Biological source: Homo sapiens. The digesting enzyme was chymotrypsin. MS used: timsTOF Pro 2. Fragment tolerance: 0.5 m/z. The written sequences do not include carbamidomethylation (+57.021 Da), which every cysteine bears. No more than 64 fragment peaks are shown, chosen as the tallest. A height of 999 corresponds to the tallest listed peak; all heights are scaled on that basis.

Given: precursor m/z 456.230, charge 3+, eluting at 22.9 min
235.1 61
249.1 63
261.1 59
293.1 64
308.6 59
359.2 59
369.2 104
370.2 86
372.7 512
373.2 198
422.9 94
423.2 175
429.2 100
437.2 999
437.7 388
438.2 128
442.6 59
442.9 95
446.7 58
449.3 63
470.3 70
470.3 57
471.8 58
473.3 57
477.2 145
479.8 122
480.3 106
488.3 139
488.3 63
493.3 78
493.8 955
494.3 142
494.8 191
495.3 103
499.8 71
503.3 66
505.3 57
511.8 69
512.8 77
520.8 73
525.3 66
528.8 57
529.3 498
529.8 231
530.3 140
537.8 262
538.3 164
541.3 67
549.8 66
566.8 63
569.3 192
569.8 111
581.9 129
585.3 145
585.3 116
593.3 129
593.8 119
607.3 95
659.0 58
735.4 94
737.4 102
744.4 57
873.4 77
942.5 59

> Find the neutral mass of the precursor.
1365.668 Da, where the mass equals 3 times (m/z − 1.00728).

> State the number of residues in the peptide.
Peptide length = 11 residues.

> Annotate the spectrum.
b5	607.3
b6	744.4
b6(2+)	372.7
b8(2+)	493.8
b9(2+)	529.3
b10(2+)	593.3
y7(2+) or b7(2+)	437.2

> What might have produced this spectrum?
NHLELHELAQY (99%)